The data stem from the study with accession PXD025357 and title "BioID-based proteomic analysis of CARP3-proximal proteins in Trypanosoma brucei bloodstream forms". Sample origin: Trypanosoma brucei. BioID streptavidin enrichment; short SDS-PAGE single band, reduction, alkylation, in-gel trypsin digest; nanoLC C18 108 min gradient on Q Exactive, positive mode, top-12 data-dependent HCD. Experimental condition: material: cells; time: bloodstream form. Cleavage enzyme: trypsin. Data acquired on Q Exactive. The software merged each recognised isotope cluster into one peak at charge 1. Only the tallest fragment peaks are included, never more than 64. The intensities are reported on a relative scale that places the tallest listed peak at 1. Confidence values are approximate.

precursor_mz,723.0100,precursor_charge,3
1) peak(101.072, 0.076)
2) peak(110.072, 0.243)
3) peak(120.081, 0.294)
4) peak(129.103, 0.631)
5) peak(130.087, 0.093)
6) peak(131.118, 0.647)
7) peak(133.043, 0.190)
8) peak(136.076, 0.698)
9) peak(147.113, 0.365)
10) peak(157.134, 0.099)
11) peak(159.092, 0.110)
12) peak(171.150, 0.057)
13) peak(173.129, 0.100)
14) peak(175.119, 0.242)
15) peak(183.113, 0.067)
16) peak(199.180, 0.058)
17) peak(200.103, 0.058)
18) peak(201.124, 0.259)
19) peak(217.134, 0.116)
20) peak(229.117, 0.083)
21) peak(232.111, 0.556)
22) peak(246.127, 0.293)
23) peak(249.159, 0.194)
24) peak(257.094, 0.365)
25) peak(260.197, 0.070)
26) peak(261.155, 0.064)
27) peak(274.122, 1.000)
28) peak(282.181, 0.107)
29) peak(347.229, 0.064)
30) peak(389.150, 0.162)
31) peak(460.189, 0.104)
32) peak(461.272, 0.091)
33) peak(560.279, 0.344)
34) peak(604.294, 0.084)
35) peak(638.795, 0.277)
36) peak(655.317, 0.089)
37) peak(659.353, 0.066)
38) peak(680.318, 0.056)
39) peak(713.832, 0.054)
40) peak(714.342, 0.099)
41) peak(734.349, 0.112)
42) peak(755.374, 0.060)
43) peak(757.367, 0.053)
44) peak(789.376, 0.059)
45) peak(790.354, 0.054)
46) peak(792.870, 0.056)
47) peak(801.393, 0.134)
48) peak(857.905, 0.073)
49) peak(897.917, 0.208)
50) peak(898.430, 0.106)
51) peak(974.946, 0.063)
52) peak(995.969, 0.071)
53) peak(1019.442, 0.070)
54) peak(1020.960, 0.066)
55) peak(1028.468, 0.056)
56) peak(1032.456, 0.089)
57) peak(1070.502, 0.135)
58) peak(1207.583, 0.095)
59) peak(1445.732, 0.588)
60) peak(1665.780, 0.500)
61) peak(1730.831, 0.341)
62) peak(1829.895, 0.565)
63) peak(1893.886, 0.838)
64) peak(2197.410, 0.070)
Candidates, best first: {"IC(cam)VEAQSATHDTVM(ox)FNSIK": "secure, 99%"}
Modified residues: carbamidomethylation on C2 and oxidation on M14; Theoretical neutral mass: 2166.0085 Da; Precursor mass error: -0.2 ppm; Matched intensity: 49%; Bonds covered: 9 of 18; Observed mass: 2166.008 Da
Peak identities: 147.113 y1, 260.197 y2, 347.229 y3, 461.272 y4, 755.374 y6, 1207.583 y10, 604.294 y10++, 1665.780 y15, 897.917 y16++, 1893.886 y17, 274.122 b2, 129.103 y1-H2O, 130.087 y1-NH3, 789.376 y14-NH3++, 1730.831 y16-CH4SO, 1829.895 y17-CH4SO, 246.127 a2, 389.150 internal-C(cam)VE, 460.189 internal-C(cam)VEA, 101.072 imm. Q, 110.072 imm. H, 120.081 imm. F, 133.043 imm. C(cam)